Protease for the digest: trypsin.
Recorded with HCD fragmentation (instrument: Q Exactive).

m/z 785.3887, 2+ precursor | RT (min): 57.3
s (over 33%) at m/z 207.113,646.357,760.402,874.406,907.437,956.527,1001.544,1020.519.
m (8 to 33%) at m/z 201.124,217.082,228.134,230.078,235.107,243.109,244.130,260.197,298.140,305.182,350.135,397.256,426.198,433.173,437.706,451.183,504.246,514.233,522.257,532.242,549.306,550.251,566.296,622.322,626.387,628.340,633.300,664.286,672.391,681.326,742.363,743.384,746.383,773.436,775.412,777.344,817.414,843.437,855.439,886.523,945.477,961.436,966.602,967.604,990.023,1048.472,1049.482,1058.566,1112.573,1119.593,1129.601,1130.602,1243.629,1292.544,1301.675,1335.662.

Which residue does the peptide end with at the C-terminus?
It is lysine (K).

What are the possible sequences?
SFDTVIM[Oxidation]NPPFGTK
How sure: near certain

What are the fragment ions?
y3: 305.182
y5: 549.306
y6: 646.357
y7: 760.402
y8: 907.437
y9: 1020.519
y10: 1119.593
y12: 1335.662
b2: 235.107
b3: 350.135
b4: 451.183
b5: 550.251
y8-CH4SO: 843.437
y9-CH4SO: 956.527
b4-H2O: 433.173
b5-H2O: 532.242
a2: 207.113
a5: 522.257
internal TV: 201.124
internal DT: 217.082

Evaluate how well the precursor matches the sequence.
Error in ppm: +5.3 (calculated m/z 785.3845).